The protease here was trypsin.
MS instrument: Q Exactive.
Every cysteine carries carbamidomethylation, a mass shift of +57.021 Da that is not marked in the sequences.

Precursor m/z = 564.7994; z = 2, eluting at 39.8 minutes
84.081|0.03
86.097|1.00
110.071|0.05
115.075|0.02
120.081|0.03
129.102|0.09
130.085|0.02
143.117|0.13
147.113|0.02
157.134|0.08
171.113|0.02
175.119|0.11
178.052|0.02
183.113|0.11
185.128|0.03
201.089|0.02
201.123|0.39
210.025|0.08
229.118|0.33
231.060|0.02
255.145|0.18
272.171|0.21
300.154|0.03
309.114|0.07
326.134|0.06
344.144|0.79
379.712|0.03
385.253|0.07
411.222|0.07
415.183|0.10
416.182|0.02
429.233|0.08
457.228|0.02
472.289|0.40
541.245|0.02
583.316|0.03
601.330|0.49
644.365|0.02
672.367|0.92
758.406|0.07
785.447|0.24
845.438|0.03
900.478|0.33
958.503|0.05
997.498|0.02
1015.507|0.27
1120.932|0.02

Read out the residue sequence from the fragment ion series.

With a charge of 2+, the precursor at m/z 564.7994 amounts to 1127.584 Da as a neutral molecule.

y ladder (C-terminus first), start = water + proton (19.018):
y1 175.119: +156.101 = R
y2 272.171: +97.052 = P
y3 385.253: +113.082 = L/I
y4 472.289: +87.036 = S
y5 601.330: +129.041 = E
y6 672.367: +71.037 = A
y7 785.447: +113.080 = L/I
y8 900.478: +115.031 = D
y9 1015.507: +115.029 = D
From the last y ion to the whole peptide (MH+): 113.08 = L/I

b ladder, read from the N-terminal end, beginning with a proton (1.007):
b2 229.118: +228.111 = possibly D + L/I, or E + V, or M + P
b3 344.144: +115.026 = D
b4 457.228: +113.084 = L/I

The spectrum is assigned to LDDLAESLPR, calculated mass 1127.582 Da. Telling L from I takes more than these masses.

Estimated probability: 0.99
Matched peaks:
imm. L/I: 86.097
internal LA-CO: 157.134
y(1)+: 175.119
internal LA: 185.128
a(2)+: 201.123
b(2)+: 229.118
internal DD: 231.060
y(2)-NH3+: 255.145
y(2)+: 272.171
internal DLA: 300.154
b(3)-H2O+: 326.134
b(3)+: 344.144
y(3)+: 385.253
internal DDLA: 415.183
a(4)+: 429.233
b(4)+: 457.228
y(4)+: 472.289
y(5)-H2O+: 583.316
y(5)+: 601.330
y(6)+: 672.367
y(7)+: 785.447
y(8)+: 900.478
y(9)-H2O+: 997.498
y(9)+: 1015.507